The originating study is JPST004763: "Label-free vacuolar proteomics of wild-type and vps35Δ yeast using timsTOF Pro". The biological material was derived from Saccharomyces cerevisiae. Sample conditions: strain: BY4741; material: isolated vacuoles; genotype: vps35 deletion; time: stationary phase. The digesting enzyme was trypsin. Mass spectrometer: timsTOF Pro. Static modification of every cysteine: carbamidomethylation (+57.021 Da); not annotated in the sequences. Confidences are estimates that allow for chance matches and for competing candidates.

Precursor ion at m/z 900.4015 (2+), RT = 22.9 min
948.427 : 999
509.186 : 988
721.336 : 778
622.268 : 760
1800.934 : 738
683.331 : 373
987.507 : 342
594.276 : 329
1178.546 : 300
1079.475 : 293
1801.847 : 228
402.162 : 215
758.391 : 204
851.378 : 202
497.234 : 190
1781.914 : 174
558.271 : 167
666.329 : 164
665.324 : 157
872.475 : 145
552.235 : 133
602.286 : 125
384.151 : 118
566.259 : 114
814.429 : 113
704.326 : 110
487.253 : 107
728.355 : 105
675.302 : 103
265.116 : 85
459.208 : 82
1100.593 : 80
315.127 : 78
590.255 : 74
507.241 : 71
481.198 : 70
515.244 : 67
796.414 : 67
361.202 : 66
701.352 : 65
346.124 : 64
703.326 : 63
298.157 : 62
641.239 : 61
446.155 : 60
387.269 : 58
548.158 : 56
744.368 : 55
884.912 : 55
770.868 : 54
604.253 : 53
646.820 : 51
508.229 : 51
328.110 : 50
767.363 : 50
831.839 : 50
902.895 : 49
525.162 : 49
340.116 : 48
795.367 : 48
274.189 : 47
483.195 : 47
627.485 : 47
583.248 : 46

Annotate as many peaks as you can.
b3-H2O at 328.110, b3 at 346.124, y2 at 361.202, int(TEYI) at 507.241, b4 at 509.186, a5 at 594.276, b5-H2O at 604.253, b5 at 622.268, b6-H2O at 703.326, b6 at 721.336, y6 at 851.378, y7 at 948.427, y8 at 1079.475, y9 at 1178.546

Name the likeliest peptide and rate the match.
DTEYIVMPFNNDWR
Estimated probability: 99%

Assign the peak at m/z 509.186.
Ion b4 is the peak at m/z 509.186: the first 4 residues (DTEY), charge 1+.